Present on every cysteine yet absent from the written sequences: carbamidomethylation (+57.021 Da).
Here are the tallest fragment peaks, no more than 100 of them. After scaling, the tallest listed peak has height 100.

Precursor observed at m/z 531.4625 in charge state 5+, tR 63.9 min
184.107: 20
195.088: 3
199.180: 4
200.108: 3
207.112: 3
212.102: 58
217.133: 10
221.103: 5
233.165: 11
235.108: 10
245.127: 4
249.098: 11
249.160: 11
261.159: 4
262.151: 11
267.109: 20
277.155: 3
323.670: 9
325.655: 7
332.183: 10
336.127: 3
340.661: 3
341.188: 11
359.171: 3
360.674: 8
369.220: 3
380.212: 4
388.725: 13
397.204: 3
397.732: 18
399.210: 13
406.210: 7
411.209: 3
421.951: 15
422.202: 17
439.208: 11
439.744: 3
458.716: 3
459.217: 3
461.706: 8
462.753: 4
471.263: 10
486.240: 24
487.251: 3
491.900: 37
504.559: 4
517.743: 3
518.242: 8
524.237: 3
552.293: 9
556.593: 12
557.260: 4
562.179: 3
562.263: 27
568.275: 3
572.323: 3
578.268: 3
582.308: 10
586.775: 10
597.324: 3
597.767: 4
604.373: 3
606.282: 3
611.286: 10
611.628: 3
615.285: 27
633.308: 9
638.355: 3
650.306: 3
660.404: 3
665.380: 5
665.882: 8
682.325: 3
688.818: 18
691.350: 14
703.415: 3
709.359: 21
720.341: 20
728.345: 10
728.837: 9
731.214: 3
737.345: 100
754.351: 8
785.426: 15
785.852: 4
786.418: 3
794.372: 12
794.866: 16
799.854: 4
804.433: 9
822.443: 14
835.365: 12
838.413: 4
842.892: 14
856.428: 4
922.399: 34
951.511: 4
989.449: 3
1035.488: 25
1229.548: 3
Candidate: EHSK[GG]LIFPNPFGHLSDSFSHSR
Confidence: high, 99%
Modified residues: a diglycine remnant of ubiquitin on K4
Monoisotopic mass: 2652.2833 Da
Matched intensity: 68%
Bond coverage: 17 of 21
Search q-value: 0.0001
Source protein: Sequestosome-1 (Sqstm1, Q64337)
Location: 162-183
Taxon: Mus musculus
Stretches of unproven order: E1-H2, S3-L5, S21-R22
Ion assignments: 262.151 is y2 | 399.210 is y3 | 200.108 is y3++ | 486.240 is y4 | 633.308 is y5 | 720.341 is y6 | 360.674 is y6++ | 835.365 is y7 | 922.399 is y8 | 461.706 is y8++ | 1035.488 is y9 | 518.242 is y9++ | 586.775 is y10++ | 1229.548 is y11 | 615.285 is y11++ | 688.818 is y12++ | 737.345 is y13++ | 491.900 is y13+++ | 794.372 is y14++ | 842.892 is y15++ | 562.263 is y15+++ | 611.286 is y16+++ | 267.109 is b2 | 709.359 is b5 | 822.443 is b6 | 245.127 is y2-NH3 | 235.108 is y4-NH3++ | 606.282 is y11-H2O++ | 728.345 is y13-H2O++ | 728.837 is y13-NH3++ | 785.852 is y14-NH3++ | 249.098 is b2-H2O | 336.127 is b3-H2O | 578.268 is b4-H2O | 691.350 is b5-H2O | 804.433 is b6-H2O | 951.511 is b7-H2O | 184.107 is int PN-CO | 195.088 is int GH | 212.102 is int PN | 233.165 is int IF-CO | 261.159 is int IF | 359.171 is int FPN | 439.208 is int PFGH | 552.293 is int PFGHL | 650.306 is int PNPFGH

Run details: The specimen is from Mus musculus. Sample details: material: macrophages; treatment: lipopolysaccharide; extract: K-ε-GG ubiquitin remnant peptide enrichment. For digestion, trypsin was used. Fragmentation: HCD; instrument: Q Exactive.